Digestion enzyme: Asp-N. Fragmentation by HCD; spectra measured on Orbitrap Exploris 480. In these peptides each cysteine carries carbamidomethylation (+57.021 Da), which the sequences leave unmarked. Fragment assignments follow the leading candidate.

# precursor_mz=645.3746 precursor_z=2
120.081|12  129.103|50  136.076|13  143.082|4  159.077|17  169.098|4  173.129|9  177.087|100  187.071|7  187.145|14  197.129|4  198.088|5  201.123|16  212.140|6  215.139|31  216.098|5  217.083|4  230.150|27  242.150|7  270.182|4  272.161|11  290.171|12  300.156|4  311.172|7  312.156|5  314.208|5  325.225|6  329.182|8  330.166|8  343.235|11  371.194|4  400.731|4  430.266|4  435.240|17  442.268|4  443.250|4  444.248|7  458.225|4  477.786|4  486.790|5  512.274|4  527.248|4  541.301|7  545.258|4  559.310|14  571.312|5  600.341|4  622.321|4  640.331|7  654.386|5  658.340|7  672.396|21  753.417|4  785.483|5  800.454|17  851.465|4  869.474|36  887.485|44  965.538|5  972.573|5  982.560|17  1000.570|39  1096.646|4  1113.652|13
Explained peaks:
- 159.077: y2-H2O
- 173.129: IS-CO internal
- 177.087: y2
- 187.145: LT-CO internal
- 197.129: LT-H2O internal
- 198.088: QS-H2O internal
- 201.123: IS internal
- 212.140: b2-H2O
- 215.139: LT internal
- 216.098: QS internal
- 217.083: SE internal
- 230.150: b2
- 242.150: IQ internal
- 272.161: y3-H2O
- 290.171: y3
- 311.172: IQS-H2O internal
- 312.156: ISE-H2O internal
- 314.208: SIL internal
- 325.225: b3-H2O
- 329.182: IQS internal
- 330.166: ISE internal
- 343.235: b3
- 371.194: EIQ internal
- 400.731: b7++
- 430.266: b4
- 435.240: b8-H2O++
- 442.268: IQSI internal
- 443.250: ISEI internal
- 444.248: b8++
- 458.225: SEIQ internal
- 541.301: b5-H2O
- 559.310: b5
- 600.341: y6-H2O
- 654.386: b6-H2O
- 672.396: b6
- 800.454: b7
- 869.474: b8-H2O
- 887.485: b8
- 972.573: a9
- 982.560: b9-H2O
- 1000.570: b9
- 1113.652: b10
First choice: TKISEIQSILTG, probability 90%
Modified residues: none
Calculated monoisotopic mass: 1288.7238 Da
Explained intensity: 78%
Bond coverage: 9 of 11
Measured neutral mass: 1288.735 Da
Specificity: one end was not made by the enzyme
Stretches of unproven order: T1-K2, T11-G12